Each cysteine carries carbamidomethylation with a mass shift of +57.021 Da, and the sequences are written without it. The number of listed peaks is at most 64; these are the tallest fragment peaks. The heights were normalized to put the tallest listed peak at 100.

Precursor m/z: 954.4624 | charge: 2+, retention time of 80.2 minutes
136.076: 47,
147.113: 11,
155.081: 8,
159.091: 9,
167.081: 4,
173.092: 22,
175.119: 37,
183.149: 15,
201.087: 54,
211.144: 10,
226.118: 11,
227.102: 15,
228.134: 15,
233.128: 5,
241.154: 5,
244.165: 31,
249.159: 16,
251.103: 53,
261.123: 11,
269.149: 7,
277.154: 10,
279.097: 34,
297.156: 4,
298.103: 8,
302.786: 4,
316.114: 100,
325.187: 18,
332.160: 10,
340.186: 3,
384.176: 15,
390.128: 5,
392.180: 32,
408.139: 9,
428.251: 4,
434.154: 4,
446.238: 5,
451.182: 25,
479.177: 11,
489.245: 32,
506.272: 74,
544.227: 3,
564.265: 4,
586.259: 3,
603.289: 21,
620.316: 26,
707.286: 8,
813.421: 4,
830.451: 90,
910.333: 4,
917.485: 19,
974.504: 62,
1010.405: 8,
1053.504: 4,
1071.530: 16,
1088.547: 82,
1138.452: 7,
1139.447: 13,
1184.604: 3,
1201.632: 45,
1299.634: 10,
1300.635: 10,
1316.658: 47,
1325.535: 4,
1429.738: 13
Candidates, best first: {"AEDYLDINGSPINPYAR": "99%"}
Mass error: +2.2 ppm
Matched intensity: 85%
Taxon: Saccharomyces cerevisiae
Peptide ends: one end was not made by the enzyme
Identified fragments: 175.119 is y1, 506.272 is y4, 620.316 is y5, 830.451 is y7, 917.485 is y8, 974.504 is y9, 1088.547 is y10, 1201.632 is y11, 1316.658 is y12, 1429.738 is y13, 201.087 is b2, 316.114 is b3, 479.177 is b4, 707.286 is b6, 489.245 is y4-NH3, 603.289 is y5-NH3, 813.421 is y7-NH3, 1071.530 is y10-NH3, 1184.604 is y11-NH3, 1299.634 is y12-NH3, 298.103 is b3-H2O, 173.092 is a2, 451.182 is a4, 183.149 is int. PI-CO, 211.144 is int. PI, 228.134 is int. IN, 233.128 is int. PY-CO, 249.159 is int. YL-CO, 251.103 is int. DY-CO, 261.123 is int. PY, 277.154 is int. YL, 279.097 is int. DY, 325.187 is int. PIN, 332.160 is int. PYA, 390.128 is int. EDY-H2O, 392.180 is int. DYL, 408.139 is int. EDY, 136.076 is immonium Y, 1300.635 is y12-NH3 isotope

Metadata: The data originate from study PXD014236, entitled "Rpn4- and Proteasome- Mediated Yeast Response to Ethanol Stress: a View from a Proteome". Material from Saccharomyces cerevisiae was analysed. Conditions of this sample: medium: YPD. Proteins were proteolysed with trypsin. Spectra were acquired on Q Exactive HF.